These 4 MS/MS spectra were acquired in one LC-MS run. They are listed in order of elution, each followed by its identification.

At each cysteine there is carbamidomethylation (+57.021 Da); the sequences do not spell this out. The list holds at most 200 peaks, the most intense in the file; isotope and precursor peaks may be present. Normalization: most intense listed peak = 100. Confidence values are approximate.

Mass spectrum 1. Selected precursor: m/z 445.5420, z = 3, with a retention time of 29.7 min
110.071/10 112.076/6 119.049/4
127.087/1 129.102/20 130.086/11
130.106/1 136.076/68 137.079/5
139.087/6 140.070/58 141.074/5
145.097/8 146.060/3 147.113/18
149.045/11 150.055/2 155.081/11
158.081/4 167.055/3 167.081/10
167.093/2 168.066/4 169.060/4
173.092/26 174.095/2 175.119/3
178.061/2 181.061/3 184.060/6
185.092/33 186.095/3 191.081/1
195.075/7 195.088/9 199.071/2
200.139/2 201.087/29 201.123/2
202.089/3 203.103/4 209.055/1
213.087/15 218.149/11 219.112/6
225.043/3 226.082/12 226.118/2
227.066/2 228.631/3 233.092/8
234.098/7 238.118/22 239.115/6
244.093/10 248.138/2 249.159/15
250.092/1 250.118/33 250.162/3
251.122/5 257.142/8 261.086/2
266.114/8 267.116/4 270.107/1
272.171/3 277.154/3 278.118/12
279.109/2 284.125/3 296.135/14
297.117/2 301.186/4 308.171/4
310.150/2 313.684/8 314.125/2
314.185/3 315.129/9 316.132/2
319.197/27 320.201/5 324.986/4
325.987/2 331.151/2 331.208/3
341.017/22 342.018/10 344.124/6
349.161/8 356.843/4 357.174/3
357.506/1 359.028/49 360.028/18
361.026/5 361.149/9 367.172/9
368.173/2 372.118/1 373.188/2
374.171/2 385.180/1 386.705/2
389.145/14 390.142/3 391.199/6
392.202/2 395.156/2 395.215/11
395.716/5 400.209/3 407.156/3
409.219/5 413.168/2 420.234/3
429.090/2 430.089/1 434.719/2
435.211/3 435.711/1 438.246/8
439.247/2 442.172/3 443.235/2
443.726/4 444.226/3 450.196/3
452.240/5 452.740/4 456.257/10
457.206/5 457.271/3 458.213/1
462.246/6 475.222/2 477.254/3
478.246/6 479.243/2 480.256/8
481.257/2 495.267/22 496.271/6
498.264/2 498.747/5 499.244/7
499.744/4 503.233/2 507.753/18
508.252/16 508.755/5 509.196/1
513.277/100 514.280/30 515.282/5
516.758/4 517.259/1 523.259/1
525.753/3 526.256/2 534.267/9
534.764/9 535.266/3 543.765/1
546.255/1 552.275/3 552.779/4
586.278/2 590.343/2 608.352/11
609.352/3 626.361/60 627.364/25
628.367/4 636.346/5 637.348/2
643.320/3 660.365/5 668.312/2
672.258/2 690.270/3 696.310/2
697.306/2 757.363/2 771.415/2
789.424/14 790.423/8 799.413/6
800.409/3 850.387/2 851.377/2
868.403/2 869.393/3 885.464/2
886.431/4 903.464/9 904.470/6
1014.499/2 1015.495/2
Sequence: ETAENYLGHTAK isolated at M+1 (fairly confident)
Modified residues: none
Measured neutral mass: 1333.604 Da (M+1 peak)
Residues whose order the peaks leave open: E1-T2
Fragment ions: 513.277 (y(5)), 136.076 (imm(Y)), 626.361 (y(6)), 514.280 (y(5) isotope), 201.087 (int AE), 319.197 (y(3)), 173.092 (int TA), 627.364 (y(6) isotope), 495.267 (y(5)-H2O), 129.102 (y(1)-H2O), 507.753 (y(9)-H2O++), 147.113 (y(1)), 508.252 (y(9)-H2O++ isotope), 213.087 (b(2)-H2O), 249.159 (int YL-CO), 789.424 (y(7)), 296.135 (int GHT), 389.145 (int ENY-H2O), 226.082 (int EN-H2O), 395.215 (y(7)++), 155.081 (int TA-H2O), 608.352 (y(6)-H2O), 218.149 (y(2)), 130.086 (y(1)-NH3), 456.257 (y(4)), 244.093 (int EN), 110.071 (imm(H)), 195.088 (int GH), 315.129 (int AEN), 367.172 (int GHTA), 903.464 (y(8)), 438.246 (y(4)-H2O), 257.142 (y(5)++), 145.097 (int TA-CO), 790.423 (y(7) isotope), 313.684 (y(6)++), 239.115 (int HT), 904.470 (y(8) isotope), 496.271 (y(5)-H2O isotope), 391.199 (int NYL), 452.240 (y(8)++), 137.079 (imm(Y) isotope), 409.219 (int LGHT), 395.716 (y(7)++ isotope), 508.755 (y(9)-H2O++ 2nd isotope), 515.282 (y(5) 2nd isotope), 320.201 (y(3) isotope), 443.726 (y(8)-NH3++), 301.186 (y(3)-H2O), 628.367 (y(6) 2nd isotope), 452.740 (y(8)++ isotope), 308.171 (int LGH), 203.103 (a(2)), 516.758 (y(9)++), 552.779 (y(10)++ isotope), 228.631 (y(4)++), 609.352 (y(6)-H2O isotope), 314.185 (y(6)++ isotope), 444.226 (y(8)-NH3++ isotope), 202.089 (int AE isotope), 284.125 (b(3)-H2O), 277.154 (int YL), 250.162 (int YL-CO isotope), 552.275 (y(10)++), 690.270 (b(6)-H2O), 407.156 (int ENY), 310.150 (int HTA), 174.095 (int TA isotope), 413.168 (b(4)-H2O), 297.117 (int AEN-H2O), 439.247 (y(4)-H2O isotope), 167.093 (int GH-CO), 316.132 (int AEN isotope), 368.173 (int GHTA isotope), 200.139 (y(2)-H2O), 386.705 (y(7)-NH3++), 248.138 (y(5)-H2O++), 392.202 (int NYL isotope), 1015.495 (y(9)-H2O isotope), 885.464 (y(8)-H2O), 201.123 (y(2)-NH3), 771.415 (y(7)-H2O), 443.235 (y(8)-H2O++), 1014.499 (y(9)-H2O), 543.765 (y(10)-NH3++), 517.259 (y(9)++ isotope), 130.106 (y(1)-H2O isotope)

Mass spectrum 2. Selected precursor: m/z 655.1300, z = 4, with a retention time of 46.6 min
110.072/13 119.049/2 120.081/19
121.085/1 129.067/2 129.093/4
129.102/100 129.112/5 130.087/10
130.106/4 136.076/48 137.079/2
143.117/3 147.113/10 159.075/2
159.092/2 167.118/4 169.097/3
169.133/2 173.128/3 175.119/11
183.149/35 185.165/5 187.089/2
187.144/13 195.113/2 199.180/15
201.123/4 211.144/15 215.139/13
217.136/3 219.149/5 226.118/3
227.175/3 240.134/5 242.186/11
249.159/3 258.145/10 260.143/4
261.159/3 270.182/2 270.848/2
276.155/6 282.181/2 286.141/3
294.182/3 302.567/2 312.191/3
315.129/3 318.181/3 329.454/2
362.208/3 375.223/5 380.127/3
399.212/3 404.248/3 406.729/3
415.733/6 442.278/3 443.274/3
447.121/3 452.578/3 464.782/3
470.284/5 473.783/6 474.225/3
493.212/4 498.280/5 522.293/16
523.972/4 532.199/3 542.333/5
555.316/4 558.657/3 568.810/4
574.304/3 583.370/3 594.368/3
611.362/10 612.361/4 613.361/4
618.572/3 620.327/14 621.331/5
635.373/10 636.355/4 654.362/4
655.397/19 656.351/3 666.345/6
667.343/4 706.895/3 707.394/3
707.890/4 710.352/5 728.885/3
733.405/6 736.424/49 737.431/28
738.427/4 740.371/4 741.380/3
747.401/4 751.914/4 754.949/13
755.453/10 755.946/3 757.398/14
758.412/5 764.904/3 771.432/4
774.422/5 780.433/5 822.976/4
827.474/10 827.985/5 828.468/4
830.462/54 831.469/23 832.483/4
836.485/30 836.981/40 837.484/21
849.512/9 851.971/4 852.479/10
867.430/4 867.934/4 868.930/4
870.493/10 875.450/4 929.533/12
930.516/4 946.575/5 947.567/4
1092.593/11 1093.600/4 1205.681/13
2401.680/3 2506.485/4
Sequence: IKEIVKKHSQFIGYPITLFVEK (confident)
Modified residues: none
Measured neutral mass: 2616.491 Da
Residues whose order the peaks leave open: I1-K2, E3-K6, K7-G13
Fragment ions: 129.102 (y(1)-H2O), 736.424 (y(6)), 136.076 (imm(Y)), 836.981 (b(14)++ isotope), 836.485 (b(14)++), 737.431 (y(6) isotope), 837.484 (b(14)++ 2nd isotope), 120.081 (imm(F)), 522.293 (y(4)), 754.949 (b(13)++), 110.072 (imm(H)), 929.533 (y(8)-NH3), 1092.593 (y(9)-NH3), 242.186 (b(2)), 635.373 (y(5)), 130.087 (y(1)-NH3), 755.453 (b(13)++ isotope), 258.145 (y(2)-H2O), 827.474 (b(14)-H2O++), 147.113 (y(1)), 849.512 (y(7)), 473.783 (y(8)++), 276.155 (y(2)), 375.223 (y(3)), 1093.600 (y(9)-NH3 isotope), 555.316 (y(9)++), 130.106 (y(1)-H2O isotope), 636.355 (y(16)+++), 832.483 (y(7)-NH3), 362.208 (int TLF), 294.182 (int PIT-H2O), 318.181 (int FIG), 464.782 (y(8)-H2O++), 312.191 (int PIT), 137.079 (imm(Y) isotope), 121.085 (imm(F) isotope)

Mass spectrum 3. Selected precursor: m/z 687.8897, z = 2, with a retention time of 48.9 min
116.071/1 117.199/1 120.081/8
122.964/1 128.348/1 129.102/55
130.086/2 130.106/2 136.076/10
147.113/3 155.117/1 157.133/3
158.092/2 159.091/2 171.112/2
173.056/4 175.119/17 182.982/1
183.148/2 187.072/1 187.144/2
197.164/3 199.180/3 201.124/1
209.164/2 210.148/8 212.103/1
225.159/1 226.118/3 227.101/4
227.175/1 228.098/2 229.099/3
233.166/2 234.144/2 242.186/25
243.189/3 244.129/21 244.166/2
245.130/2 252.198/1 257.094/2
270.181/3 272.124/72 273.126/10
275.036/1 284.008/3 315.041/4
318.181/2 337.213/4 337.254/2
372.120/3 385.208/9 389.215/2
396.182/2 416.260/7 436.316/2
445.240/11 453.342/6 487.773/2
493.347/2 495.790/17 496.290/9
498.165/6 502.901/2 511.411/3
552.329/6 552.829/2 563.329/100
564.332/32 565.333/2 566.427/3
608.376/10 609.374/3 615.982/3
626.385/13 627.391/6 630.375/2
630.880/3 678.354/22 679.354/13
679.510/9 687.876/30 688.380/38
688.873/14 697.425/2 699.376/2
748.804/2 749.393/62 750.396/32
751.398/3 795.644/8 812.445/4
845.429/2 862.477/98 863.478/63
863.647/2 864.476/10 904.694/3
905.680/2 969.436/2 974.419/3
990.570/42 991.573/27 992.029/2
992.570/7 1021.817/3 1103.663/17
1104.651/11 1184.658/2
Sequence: DGVLKLADFGLAR (confident)
Modified residues: none
Measured neutral mass: 1373.765 Da
Residues whose order the peaks leave open: G10-A12
Fragment ions: 563.329 (y(5)), 862.477 (y(8)), 272.124 (b(3)), 863.478 (y(8) isotope), 749.393 (y(7)), 990.570 (y(9)), 564.332 (y(5) isotope), 750.396 (y(7) isotope), 991.573 (y(9) isotope), 242.186 (int LK), 678.354 (y(6)), 244.129 (a(3)), 495.790 (y(9)++), 175.119 (y(1)), 1103.663 (y(10)), 626.385 (b(6)), 679.354 (y(6) isotope), 273.126 (b(3) isotope), 608.376 (b(6)-H2O), 864.476 (y(8) 2nd isotope), 496.290 (y(9)++ isotope), 385.208 (b(4)), 120.081 (imm(F)), 992.570 (y(9) 2nd isotope), 416.260 (y(4)), 552.329 (y(10)++), 627.391 (b(6) isotope), 173.056 (b(2)), 812.445 (b(8)), 751.398 (y(7) 2nd isotope), 243.189 (int LK isotope), 609.374 (b(6)-H2O isotope), 270.181 (int GVL), 630.880 (y(12)++ isotope), 158.092 (y(1)-NH3), 552.829 (y(10)++ isotope), 630.375 (y(12)++), 697.425 (b(7)), 318.181 (int FGL), 245.130 (a(3) isotope), 565.333 (y(5) 2nd isotope), 389.215 (int FGLA), 171.112 (int GL), 187.072 (int AD)

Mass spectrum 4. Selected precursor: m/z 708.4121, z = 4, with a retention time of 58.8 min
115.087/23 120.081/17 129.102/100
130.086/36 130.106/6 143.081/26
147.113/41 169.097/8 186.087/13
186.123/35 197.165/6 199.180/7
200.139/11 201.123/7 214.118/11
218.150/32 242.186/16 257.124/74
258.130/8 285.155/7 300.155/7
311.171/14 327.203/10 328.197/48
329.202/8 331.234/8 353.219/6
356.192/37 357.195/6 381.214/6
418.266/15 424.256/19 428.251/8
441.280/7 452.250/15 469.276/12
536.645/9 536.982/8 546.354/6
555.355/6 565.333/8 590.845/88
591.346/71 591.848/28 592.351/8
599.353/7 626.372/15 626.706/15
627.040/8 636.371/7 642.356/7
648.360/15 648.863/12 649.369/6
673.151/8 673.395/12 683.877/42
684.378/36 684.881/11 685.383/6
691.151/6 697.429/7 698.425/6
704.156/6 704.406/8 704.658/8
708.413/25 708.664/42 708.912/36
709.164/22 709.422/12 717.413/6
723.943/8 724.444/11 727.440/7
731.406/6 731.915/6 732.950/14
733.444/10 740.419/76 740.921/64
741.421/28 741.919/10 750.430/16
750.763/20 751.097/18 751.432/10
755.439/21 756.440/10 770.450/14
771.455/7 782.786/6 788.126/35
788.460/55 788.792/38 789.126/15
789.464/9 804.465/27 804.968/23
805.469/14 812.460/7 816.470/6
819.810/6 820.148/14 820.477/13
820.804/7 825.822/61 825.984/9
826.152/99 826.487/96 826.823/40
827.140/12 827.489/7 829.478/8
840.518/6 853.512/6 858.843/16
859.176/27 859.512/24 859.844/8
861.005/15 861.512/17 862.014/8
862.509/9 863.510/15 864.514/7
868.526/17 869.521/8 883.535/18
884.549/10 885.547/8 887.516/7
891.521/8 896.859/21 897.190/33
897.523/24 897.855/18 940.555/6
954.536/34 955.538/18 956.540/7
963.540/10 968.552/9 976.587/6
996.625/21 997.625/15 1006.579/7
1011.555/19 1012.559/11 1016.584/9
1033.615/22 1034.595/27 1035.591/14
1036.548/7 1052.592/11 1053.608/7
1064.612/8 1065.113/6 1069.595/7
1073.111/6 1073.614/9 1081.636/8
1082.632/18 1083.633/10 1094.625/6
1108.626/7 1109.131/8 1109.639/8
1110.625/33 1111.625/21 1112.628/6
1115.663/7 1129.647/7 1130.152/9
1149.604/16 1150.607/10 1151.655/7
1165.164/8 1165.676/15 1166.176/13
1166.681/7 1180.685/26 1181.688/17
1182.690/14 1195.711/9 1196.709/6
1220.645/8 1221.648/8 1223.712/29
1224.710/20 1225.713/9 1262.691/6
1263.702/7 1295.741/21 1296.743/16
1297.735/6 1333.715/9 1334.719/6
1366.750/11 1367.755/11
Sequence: AANVLITRDGVLKLADFGLARAFSLAK (confident)
Modified residues: none
Measured neutral mass: 2829.619 Da
Residues whose order the peaks leave open: T7-D9, A20-R21
Fragment ions: 129.102 (y(1)-H2O), 826.152 (y(23)+++ isotope), 826.487 (y(23)+++ 2nd isotope), 590.845 (y(11)++), 740.419 (y(14)++), 257.124 (b(3)), 591.346 (y(11)++ isotope), 740.921 (y(14)++ isotope), 825.822 (y(23)+++), 788.460 (y(22)+++ isotope), 328.197 (a(4)), 683.877 (y(13)++), 708.664 (precursor++++ isotope), 147.113 (y(1)), 826.823 (y(23)+++ 3rd isotope), 788.792 (y(22)+++ 2nd isotope), 356.192 (b(4)), 130.086 (y(1)-NH3), 708.912 (precursor++++ 2nd isotope), 684.378 (y(13)++ isotope), 186.123 (int NV-CO), 788.126 (y(22)+++), 954.536 (b(9)), 1110.625 (b(11)), 897.190 (y(25)+++ isotope), 218.150 (y(2)), 1223.712 (b(12)), 741.421 (y(14)++ 2nd isotope), 591.848 (y(11)++ 2nd isotope), 859.176 (y(24)+++ isotope), 804.465 (y(15)++), 1180.685 (y(11)), 143.081 (b(2)), 708.413 (precursor++++), 897.523 (y(25)+++ 2nd isotope), 859.512 (y(24)+++ 2nd isotope), 804.968 (y(15)++ isotope), 115.087 (a(2)), 709.164 (precursor++++ 3rd isotope), 1033.615 (y(10)), 1111.625 (b(11) isotope), 896.859 (y(25)+++), 750.763 (y(21)+++ isotope), 1224.710 (b(12) isotope), 1011.555 (b(10)), 897.855 (y(25)+++ 3rd isotope), 751.097 (y(21)+++ 2nd isotope), 955.538 (b(9) isotope), 1082.632 (a(11)), 120.081 (imm(F)), 1181.688 (y(11) isotope), 861.512 (y(16)++ isotope), 750.430 (y(21)+++), 242.186 (int LK), 858.843 (y(24)+++), 626.372 (y(18)+++), 648.360 (y(12)++), 418.266 (y(4)), 861.005 (y(16)++), 789.126 (y(22)+++ 3rd isotope), 863.510 (y(8)), 452.250 (b(5)-NH3), 626.706 (y(18)+++ isotope), 732.950 (b(14)++), 805.469 (y(15)++ 2nd isotope), 1182.690 (y(11) 2nd isotope), 186.087 (int AN), 648.863 (y(12)++ isotope), 469.276 (b(5)), 214.118 (int NV), 684.881 (y(13)++ 2nd isotope), 200.139 (y(2)-H2O), 724.444 (b(14)-H2O++ isotope), 1366.750 (y(13)), 1367.755 (y(13) isotope), 1012.559 (b(10) isotope), 327.203 (int NVL), 751.432 (y(21)+++ 3rd isotope), 741.919 (y(14)++ 3rd isotope), 1083.633 (a(11) isotope), 1016.584 (y(10)-NH3), 1225.713 (b(12) 2nd isotope), 825.984 (b(16)++), 1195.711 (a(12)), 536.645 (y(15)+++), 862.509 (y(16)++ 3rd isotope), 704.658 (precursor-NH3++++ 2nd isotope), 862.014 (y(16)++ 2nd isotope), 329.202 (a(4) isotope), 536.982 (y(15)+++ isotope), 428.251 (int KLAD), 704.406 (precursor-NH3++++ isotope), 592.351 (y(11)++ 3rd isotope), 331.234 (y(3)), 723.943 (b(14)-H2O++), 859.844 (y(24)+++ 3rd isotope), 565.333 (y(5)), 627.040 (y(18)+++ 2nd isotope), 258.130 (b(3) isotope), 201.123 (y(2)-NH3), 864.514 (y(8) isotope), 285.155 (int ANV), 441.280 (a(5)), 956.540 (b(9) 2nd isotope), 300.155 (int LAD), 636.371 (y(6)), 357.195 (b(4) isotope), 685.383 (y(13)++ 3rd isotope), 976.587 (y(9)), 1112.628 (b(11) 2nd isotope), 1196.709 (a(12) isotope), 130.106 (y(1)-H2O isotope), 649.369 (y(12)++ 2nd isotope), 704.156 (precursor-NH3++++)

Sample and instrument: Origin (species): Homo sapiens. Peptides were produced with trypsin as the protease. Peptide fragmentation: HCD.